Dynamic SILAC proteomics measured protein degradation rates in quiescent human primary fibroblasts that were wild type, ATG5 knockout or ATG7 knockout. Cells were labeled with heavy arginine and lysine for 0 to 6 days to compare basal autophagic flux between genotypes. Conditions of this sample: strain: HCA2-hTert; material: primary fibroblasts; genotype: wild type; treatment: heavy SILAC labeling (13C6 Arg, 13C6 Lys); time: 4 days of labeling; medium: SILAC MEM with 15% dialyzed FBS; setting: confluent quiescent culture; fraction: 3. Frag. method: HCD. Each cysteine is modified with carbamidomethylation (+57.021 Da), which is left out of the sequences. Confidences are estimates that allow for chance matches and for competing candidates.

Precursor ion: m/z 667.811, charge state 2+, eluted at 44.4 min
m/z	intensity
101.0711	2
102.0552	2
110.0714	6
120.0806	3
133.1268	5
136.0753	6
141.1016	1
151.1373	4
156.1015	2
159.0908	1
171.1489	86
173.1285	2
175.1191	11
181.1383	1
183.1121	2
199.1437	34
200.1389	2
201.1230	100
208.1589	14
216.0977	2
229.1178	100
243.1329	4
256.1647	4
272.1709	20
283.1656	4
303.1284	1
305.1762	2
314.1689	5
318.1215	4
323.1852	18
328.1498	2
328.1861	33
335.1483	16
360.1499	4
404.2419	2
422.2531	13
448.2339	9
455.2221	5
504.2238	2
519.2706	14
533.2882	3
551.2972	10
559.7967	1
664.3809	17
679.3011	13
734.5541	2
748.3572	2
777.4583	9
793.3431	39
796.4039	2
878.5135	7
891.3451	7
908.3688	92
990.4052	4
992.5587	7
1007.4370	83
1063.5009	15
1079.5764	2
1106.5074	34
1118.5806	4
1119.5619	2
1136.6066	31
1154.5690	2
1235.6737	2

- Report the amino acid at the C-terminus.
  R = arginine.

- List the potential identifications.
  DIVVDNCAICR
How sure: 99%

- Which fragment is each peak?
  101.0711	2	unassigned
102.0552	2	unassigned
110.0714	6	unassigned
120.0806	3	unassigned
133.1268	5	unassigned
136.0753	6	unassigned
141.1016	1	unassigned
151.1373	4	unassigned
156.1015	2	unassigned
159.0908	1	unassigned
171.1489	86	internal VV-CO
173.1285	2	unassigned
175.1191	11	y1
181.1383	1	unassigned
183.1121	2	unassigned
199.1437	34	internal VV
200.1389	2	unassigned
201.1230	100	a2
208.1589	14	unassigned
216.0977	2	unassigned
229.1178	100	b2
243.1329	4	unassigned
256.1647	4	unassigned
272.1709	20	unassigned
283.1656	4	unassigned
303.1284	1	unassigned
305.1762	2	unassigned
314.1689	5	internal VVD
318.1215	4	y2-NH3
323.1852	18	unassigned
328.1498	2	unassigned
328.1861	33	b3
335.1483	16	y2
360.1499	4	unassigned
404.2419	2	unassigned
422.2531	13	unassigned
448.2339	9	y3
455.2221	5	unassigned
504.2238	2	y8++
519.2706	14	y4
533.2882	3	unassigned
551.2972	10	unassigned
559.7967	1	unassigned
664.3809	17	unassigned
679.3011	13	y5
734.5541	2	unassigned
748.3572	2	unassigned
777.4583	9	unassigned
793.3431	39	y6
796.4039	2	unassigned
878.5135	7	unassigned
891.3451	7	y7-NH3
908.3688	92	y7
990.4052	4	y8-NH3
992.5587	7	unassigned
1007.4370	83	y8
1063.5009	15	unassigned
1079.5764	2	unassigned
1106.5074	34	y9
1118.5806	4	unassigned
1119.5619	2	unassigned
1136.6066	31	unassigned
1154.5690	2	unassigned
1235.6737	2	unassigned

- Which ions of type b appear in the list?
  b2 and b3.